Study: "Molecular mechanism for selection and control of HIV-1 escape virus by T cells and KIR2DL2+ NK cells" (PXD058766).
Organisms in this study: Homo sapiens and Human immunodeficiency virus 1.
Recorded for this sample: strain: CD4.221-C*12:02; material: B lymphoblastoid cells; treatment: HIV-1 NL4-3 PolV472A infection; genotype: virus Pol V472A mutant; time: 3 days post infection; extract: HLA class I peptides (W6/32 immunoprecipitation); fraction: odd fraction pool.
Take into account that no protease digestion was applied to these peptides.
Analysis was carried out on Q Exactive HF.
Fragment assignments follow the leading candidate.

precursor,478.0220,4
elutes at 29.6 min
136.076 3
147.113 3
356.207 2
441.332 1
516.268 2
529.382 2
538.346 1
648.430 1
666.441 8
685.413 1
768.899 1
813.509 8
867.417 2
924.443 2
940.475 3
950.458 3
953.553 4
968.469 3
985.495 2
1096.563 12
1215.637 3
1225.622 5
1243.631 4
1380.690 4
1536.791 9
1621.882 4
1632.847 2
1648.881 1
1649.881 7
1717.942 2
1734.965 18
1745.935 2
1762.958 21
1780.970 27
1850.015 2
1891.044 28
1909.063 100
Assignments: 147.113 is y1, 529.382 is y4, 666.441 is y5, 813.509 is y6, 867.417 is b7, 968.469 is b8, 1096.563 is b9, 1243.631 is b10, 1380.690 is b11, 1536.791 is b12, 768.899 is b12++, 1649.881 is b13, 1762.958 is b14, 1734.965 is y14-H2O, 516.268 is b4-NH3, 950.458 is b8-H2O, 1225.622 is b10-H2O, 1632.847 is b13-NH3, 1745.935 is b14-NH3, 940.475 is a8, 1215.637 is a10, 1621.882 is a13, 1909.063 is p, 136.076 is Y immonium
Ranking:
  RRGYYNGTKFHRIIK (confident, 99%)
PTMs: none
Elemental formula: C87H137N29O20
Calculated mass: 1908.0595 Da
Error: -0.3 ppm
Matched intensity: 75%
Protein match: Peptidyl-prolyl cis-trans isomerase-like 1 (PPIL1, Q9Y3C6)
Residues: 44-58
Residues the ladder does not order: R1-G7